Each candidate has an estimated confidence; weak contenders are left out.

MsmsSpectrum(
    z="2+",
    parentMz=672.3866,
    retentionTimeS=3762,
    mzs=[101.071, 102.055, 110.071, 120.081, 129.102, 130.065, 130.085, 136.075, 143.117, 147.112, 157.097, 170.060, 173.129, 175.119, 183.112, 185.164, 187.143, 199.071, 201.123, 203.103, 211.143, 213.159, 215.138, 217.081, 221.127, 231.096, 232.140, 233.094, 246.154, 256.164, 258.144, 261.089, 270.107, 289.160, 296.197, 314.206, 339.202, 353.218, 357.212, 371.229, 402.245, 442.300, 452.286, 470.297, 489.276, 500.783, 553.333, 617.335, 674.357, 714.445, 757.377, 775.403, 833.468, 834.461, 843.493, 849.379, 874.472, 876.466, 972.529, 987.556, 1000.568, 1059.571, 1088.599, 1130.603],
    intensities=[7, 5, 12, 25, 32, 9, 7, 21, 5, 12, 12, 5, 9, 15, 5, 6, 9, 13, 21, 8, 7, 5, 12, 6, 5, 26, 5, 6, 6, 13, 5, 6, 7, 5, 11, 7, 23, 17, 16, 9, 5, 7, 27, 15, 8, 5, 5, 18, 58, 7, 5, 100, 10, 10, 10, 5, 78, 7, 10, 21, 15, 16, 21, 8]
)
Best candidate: GVVTLVTGGASGLGR [99%]
Monoisotopic mass: 1342.7569 Da
Mass error: +1.3 ppm
Cleavages seen: 11 of 14
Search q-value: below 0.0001
Protein's organism: Nasonia vitripennis
Neutral mass: 1342.759 Da
Peaks accounted for:
175.119,y1 +R
232.140,y2 +G
402.245,y4 +GL
489.276,y5 +S
617.335,y7 +GA
674.357,y8 +G
775.403,y9 +T
874.472,y10 +V
987.556,y11 +L
1088.599,y12 +T
157.097,b2 +GV
256.164,b3 +V
357.212,b4 +T
470.297,b5 +L
339.202,b4-H2O
452.286,b5-H2O
129.102,a2
442.300,a5
173.129,internal VT-CO
183.112,internal VT-H2O
185.164,internal LV-CO
187.143,internal TL-CO
201.123,internal VT
213.159,internal LV
215.138,internal TL
258.144,internal VTG
296.197,internal VTL-H2O
314.206,internal VTL
371.229,internal LVTG

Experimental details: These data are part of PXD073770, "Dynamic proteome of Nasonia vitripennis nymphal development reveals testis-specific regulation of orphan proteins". The sample under study is from Nasonia vitripennis. Digest: trypsin. What were the spectra measured on? Q Exactive HF.